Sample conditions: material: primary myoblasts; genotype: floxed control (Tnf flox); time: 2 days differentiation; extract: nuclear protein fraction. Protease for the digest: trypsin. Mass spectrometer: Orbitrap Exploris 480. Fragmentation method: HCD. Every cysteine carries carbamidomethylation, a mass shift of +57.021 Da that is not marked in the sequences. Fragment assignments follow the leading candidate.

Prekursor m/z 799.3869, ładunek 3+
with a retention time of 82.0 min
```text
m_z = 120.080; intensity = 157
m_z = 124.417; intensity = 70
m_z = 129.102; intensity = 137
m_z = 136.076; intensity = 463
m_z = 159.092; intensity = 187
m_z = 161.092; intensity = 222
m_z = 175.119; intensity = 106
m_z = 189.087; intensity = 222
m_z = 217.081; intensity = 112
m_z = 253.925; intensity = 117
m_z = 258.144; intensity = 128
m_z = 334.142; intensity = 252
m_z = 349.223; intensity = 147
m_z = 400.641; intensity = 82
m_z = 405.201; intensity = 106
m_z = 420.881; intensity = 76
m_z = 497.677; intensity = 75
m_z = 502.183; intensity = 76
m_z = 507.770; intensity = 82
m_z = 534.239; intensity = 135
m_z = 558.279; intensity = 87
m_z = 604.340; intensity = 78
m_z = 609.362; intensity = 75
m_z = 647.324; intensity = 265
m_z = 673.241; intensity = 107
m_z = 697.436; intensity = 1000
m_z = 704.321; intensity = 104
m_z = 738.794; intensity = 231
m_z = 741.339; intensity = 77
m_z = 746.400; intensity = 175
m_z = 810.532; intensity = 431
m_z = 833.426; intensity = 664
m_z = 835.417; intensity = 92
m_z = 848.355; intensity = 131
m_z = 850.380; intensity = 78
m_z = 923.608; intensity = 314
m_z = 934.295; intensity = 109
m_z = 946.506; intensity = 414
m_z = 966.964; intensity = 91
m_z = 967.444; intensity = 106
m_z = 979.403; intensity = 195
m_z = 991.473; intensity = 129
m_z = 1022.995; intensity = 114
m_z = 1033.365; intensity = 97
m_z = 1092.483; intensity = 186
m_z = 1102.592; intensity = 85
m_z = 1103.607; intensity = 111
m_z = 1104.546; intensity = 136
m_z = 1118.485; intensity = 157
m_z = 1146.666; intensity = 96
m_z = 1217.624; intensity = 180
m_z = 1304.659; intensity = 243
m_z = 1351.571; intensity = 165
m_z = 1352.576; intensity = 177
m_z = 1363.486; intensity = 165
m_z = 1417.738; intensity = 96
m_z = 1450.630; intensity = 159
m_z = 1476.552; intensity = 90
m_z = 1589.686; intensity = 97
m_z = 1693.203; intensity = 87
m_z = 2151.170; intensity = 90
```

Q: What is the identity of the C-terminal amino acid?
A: Lysine [K].

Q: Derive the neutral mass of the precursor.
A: Neutral mass: 2395.139 Da; formula: (m/z − 1.00728) × 3.

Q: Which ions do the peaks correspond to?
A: 405.201 y3; 534.239 y4; 647.324 y5; 746.400 y6; 833.426 y7; 946.506 y8; 1102.592 y10; 1217.624 y11; 1304.659 y12; 1417.738 y13; 1022.995 y18^2; 1104.546 y19^2; 189.087 b2; 848.355 b7; 979.403 b8; 1092.483 b9; 1351.571 b12; 1450.630 b13; 129.102 y1-H2O; 258.144 y2-H2O; 334.142 b3-H2O; 161.092 a2; 136.076 Y immonium; 1352.576 b12 13C

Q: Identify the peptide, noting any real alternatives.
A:
  TSYIMDHMISN[+0.9840]GVLSVIEEEK - 0.99

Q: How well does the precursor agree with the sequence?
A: Theory gives m/z 799.3835; the error is then +4.2 ppm.

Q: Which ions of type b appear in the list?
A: b2, b7, b8, b9, b12 and b13.

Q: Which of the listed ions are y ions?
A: y3, y4, y5, y6, y7, y8, y10, y11, y12, y13, y18 and y19.

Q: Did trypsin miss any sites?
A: Zero missed sites.